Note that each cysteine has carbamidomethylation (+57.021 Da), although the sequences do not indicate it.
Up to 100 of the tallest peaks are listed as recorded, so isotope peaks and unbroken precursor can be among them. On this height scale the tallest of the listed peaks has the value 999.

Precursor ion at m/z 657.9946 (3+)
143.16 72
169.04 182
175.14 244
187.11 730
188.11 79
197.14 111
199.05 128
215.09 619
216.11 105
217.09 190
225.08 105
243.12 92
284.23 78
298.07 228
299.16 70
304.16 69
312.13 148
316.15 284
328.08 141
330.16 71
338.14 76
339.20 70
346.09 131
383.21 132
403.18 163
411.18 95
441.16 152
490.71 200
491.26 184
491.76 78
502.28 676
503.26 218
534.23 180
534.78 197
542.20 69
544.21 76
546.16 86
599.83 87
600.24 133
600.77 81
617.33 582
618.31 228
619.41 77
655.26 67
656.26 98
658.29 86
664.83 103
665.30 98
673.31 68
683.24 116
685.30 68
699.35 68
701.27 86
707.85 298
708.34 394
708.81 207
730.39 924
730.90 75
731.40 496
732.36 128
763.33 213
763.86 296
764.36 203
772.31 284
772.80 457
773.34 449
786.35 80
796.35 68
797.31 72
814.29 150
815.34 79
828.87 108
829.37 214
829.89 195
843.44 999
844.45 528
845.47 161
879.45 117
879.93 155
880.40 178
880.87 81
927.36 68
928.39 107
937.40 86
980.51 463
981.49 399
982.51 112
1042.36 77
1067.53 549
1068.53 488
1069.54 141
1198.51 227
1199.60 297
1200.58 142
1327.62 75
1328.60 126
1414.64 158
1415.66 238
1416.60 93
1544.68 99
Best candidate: VDTLESEMSHLIDVVER
Reliability: 99%
Other possibilities: -
Molecular formula: C83H138N22O31S
Calculated mass: 1970.9619 Da
Mass error: +0.0 ppm
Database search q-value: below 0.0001
Precursor neutral mass: 1970.962 Da
Fragment matches:
175.14: y1
304.16: y2
403.18: y3
502.28: y4
617.33: y5
730.39: y6
843.44: y7
980.51: y8
490.71: y8(2+)
1067.53: y9
534.78: y9(2+)
1198.51: y10
599.83: y10(2+)
1327.62: y11
664.83: y11(2+)
1414.64: y12
708.34: y12(2+)
772.80: y13(2+)
829.37: y14(2+)
879.93: y15(2+)
937.40: y16(2+)
215.09: b2
316.15: b3
655.26: y11-H2O(2+)
763.33: y13-H2O(2+)
197.14: b2-H2O
298.07: b3-H2O
411.18: b4-H2O
187.11: a2
503.26: y4 iso1
618.31: y5 iso1
844.45: y7 iso1

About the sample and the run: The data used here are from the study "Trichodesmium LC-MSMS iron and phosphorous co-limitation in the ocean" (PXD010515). Source organism: Trichodesmium erythraeum IMS101. Conditions of this sample: strain: IMS101. Proteolysis was carried out with trypsin. Recorded on Orbitrap Fusion. The fragment scans are low resolution (about ±0.5 m/z).